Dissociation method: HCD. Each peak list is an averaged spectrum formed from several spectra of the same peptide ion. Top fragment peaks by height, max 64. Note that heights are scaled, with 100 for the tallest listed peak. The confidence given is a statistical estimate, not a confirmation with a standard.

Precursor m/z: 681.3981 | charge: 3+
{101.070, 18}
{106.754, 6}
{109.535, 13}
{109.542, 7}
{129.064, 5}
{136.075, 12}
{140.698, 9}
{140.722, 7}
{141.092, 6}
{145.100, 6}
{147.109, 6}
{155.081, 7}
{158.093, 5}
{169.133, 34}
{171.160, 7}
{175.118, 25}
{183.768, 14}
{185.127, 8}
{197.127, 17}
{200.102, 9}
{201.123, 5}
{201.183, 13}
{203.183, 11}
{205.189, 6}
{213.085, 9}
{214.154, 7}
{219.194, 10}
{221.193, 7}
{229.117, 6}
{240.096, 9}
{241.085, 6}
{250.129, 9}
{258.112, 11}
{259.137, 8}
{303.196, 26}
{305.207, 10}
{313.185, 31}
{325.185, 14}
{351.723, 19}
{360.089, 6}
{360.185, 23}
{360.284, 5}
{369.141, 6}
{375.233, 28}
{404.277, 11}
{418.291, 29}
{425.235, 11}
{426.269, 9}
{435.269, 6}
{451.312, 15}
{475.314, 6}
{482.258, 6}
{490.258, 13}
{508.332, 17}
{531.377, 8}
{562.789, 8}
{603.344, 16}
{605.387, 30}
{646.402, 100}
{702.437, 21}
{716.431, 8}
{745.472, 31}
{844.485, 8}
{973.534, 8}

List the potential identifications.
(+304.21)-LLDVPVQEQILDVTR 99%

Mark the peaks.
imm(Q) = 101.070, y1-NH3 = 158.093, y1 = 175.118, y2-NH3 = 259.137, cleaved tag = 305.207, int(PVQ) = 325.185, y3 = 375.233, b1 = 418.291, int(LDVP) = 425.235, y4 = 490.258, b2 = 531.377, y5 = 603.344, b3 = 646.402, y6 = 716.431, b4 = 745.472, y7 = 844.485, y8 = 973.534

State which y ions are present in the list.
y1, y3, y4, y5, y6, y7 and y8.

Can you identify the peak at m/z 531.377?
m/z 531.377 is b2: the first 2 residues (LL), charge 1+.

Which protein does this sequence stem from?
Probable apyrase 5 (APY5, Q6NQA8), residues 159 to 173.

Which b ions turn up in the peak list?
b1, b2, b3 and b4.